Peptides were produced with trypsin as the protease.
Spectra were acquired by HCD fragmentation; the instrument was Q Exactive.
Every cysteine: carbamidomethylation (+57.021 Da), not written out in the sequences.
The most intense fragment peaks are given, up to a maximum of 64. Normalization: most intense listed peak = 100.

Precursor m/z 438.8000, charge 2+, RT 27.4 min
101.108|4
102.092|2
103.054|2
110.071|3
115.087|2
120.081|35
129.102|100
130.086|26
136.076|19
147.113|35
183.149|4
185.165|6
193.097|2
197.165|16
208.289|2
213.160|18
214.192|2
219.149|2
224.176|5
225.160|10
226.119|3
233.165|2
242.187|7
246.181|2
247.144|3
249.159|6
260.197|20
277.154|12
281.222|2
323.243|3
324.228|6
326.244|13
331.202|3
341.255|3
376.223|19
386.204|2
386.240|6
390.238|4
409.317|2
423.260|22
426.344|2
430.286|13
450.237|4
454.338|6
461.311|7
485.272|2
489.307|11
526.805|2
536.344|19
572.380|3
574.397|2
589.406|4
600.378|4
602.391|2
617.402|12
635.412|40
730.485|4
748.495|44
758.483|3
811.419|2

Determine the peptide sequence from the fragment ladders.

Neutral precursor mass: 875.585 Da, from m/z 438.8000 at charge 2+.

y ladder from the C-terminus, baseline water + proton = 19.018:
y1 147.113: +128.095 = K
y2 260.197: +113.084 = L/I
y3 423.260: +163.063 = Y
y4 536.344: +113.084 = L/I
y5 635.412: +99.068 = V
y6 748.495: +113.083 = L/I
Difference between MH+ and the last y ion: 128.10 = K

The b series goes from the N-terminus, and its starting value is a proton (1.007):
b2 242.187: +241.180 = a gap (could be K + L/I, in either order)
b3 341.255: +99.068 = V
b4 454.338: +113.083 = L/I
b5 617.402: +163.064 = Y
b6 730.485: +113.083 = L/I
How far from the last b ion to MH+ minus water? 128.10 = K

Peptide: KLVLYLK | calculated mass: 875.584 Da. The mass differences alone cannot distinguish L from I.

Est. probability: 0.99
Peak annotations: a1 = 101.108 | y1-H2O = 129.102 | y1-NH3 = 130.086 | immonium Y = 136.076 | y1 = 147.113 | internal-LV-CO = 185.165 | internal-LV = 213.160 | a2 = 214.192 | b2-H2O = 224.176 | b2-NH3 = 225.160 | b2 = 242.187 | internal-LY-CO = 249.159 | y2 = 260.197 | internal-LY = 277.154 | b3-H2O = 323.243 | b3-NH3 = 324.228 | internal-LVL = 326.244 | b3 = 341.255 | internal-VLY = 376.223 | internal-LYL = 390.238 | y3 = 423.260 | a4 = 426.344 | parent-NH3(2+) = 430.286 | b4 = 454.338 | internal-LVLY = 489.307 | y4 = 536.344 | a5 = 589.406 | b5-NH3 = 600.378 | b5 = 617.402 | y5 = 635.412 | b6 = 730.485 | y6 = 748.495